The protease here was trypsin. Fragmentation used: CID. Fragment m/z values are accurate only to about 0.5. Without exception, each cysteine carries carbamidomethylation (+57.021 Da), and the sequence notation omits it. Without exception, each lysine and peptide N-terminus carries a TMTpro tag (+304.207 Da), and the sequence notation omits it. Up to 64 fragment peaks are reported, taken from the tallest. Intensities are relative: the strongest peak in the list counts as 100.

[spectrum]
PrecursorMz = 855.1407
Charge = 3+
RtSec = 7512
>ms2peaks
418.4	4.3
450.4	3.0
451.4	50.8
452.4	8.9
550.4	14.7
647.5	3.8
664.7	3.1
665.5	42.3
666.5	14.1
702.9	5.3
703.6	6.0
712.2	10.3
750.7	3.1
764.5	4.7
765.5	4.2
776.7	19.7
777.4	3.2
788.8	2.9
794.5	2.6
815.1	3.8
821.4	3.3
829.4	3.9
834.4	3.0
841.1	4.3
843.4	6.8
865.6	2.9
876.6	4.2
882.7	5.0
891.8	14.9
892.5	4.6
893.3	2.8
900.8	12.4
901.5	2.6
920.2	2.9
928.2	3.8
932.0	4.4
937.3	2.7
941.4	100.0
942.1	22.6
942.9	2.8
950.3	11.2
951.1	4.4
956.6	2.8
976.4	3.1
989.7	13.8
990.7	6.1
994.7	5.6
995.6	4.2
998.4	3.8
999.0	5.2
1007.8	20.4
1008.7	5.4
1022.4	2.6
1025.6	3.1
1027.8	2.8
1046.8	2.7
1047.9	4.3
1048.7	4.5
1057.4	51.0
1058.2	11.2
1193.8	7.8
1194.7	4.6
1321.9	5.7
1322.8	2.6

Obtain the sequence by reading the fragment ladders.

Precursor: m/z 855.1407; charge: 3+; neutral mass: 2562.400 Da.

We read the y series from the C-terminus, starting from water plus a proton (19.018):
y1 451.4: +432.4 = K(+304.21)
y2 550.4: +99.0 = V
y3 665.5: +115.1 = D
y4 764.5: +99.0 = V
y5 865.6: +101.1 = T
y6 994.7: +129.1 = E
Gap between the last y ion and the whole peptide (MH+): 1568.7 = an unread stretch

Reading from the N-terminal end, the b series starts at a proton (1.007):
b1 418.4: +417.4 = L/I with the terminal +304.21
b ion 876.6: +458.2 = an unread stretch
b ion 989.7: +113.1 = L/I
b ion 1046.8: +57.1 = G
b ion 1193.8: +147.0 = F
b ion 1321.9: +128.1 = Q

b 1321.9 plus y 994.7 differs from the neutral mass plus two protons by 247.8 = tentatively F + T, or M(+15.99) + T, order unknown

That gives L<458.2>LGFQ<247.8>ETVDVK; these steps do not settle the rest. I and L are not distinguished.

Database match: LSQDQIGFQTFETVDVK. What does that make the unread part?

SQDQ accounts for the 458.2 gap (calc. 458.176).
TF accounts for the 247.8 gap (calc. 248.116).
The peptide's calculated mass is 2562.383 Da.

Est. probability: 99%
Assignments: 418.4 -> b1 | 451.4 -> y1 | 452.4 -> y1 13C | 550.4 -> y2 | 647.5 -> y3-18 | 665.5 -> y3 | 666.5 -> y3 13C | 712.2 -> b10^2+ | 764.5 -> y4 | 776.7 -> b11-18^2+ | 865.6 -> y5 | 876.6 -> b5 | 891.8 -> b13-18^2+ | 900.8 -> b13^2+ | 941.4 -> b14-18^2+ | 950.3 -> b14^2+ | 989.7 -> b6 | 990.7 -> b6 13C | 994.7 -> y6 | 995.6 -> y6 13C | 1007.8 -> b15^2+ | 1046.8 -> b7 | 1057.4 -> b16^2+ | 1193.8 -> b8 | 1194.7 -> b8 13C | 1321.9 -> b9 | 1322.8 -> b9 13C